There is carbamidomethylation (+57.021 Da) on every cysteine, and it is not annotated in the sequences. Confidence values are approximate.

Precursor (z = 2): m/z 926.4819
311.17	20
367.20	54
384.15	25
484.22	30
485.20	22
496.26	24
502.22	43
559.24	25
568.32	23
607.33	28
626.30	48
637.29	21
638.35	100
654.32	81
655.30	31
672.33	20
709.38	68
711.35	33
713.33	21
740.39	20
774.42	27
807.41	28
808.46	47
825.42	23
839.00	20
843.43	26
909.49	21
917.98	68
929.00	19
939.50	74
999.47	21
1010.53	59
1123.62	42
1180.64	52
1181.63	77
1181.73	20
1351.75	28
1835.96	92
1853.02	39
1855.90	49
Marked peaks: 367.20 = y3 +GYK | 638.35 = y6 +SAL | 709.38 = y7 +A | 808.46 = y8 +V | 939.50 = y9 +M | 1010.53 = y10 +A | 1123.62 = y11 +L | 1180.64 = y12 +G | 502.22 = b6 | 559.24 = b7 +G | 672.33 = b8 +I | 774.42 = y16-H2O++ | 384.15 = b5-NH3 | 484.22 = b6-H2O | 485.20 = b6-NH3 | 654.32 = b8-H2O | 655.30 = b8-NH3 | 711.35 = b9-H2O | 825.42 = b10-NH3 | 917.98 = precursor-NH3++
Peptide call: GTAGNTGIGLAMVASALGYK
Confidence in the match: 0.99
Lower-ranked matches: n/a
Modifications: none | Calculated mass: 1850.9560 Da | Precursor mass error: -3.7 ppm | Matched intensity: 59% | Backbone bonds with an ion: 10 of 19 | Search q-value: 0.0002 | Source protein: Cysteine synthase (CCNA_01493, A0A0H3C9I7) | Location: 70-89 | Measured neutral mass: 1850.949 Da | Cleavage: one end was not made by the enzyme

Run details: The analysed material came from Caulobacter vibrioides NA1000. Sample conditions: strain: NA1000; medium: PYE. The peptides come from proteins digested with trypsin. Mass spectrometer: timsTOF Pro.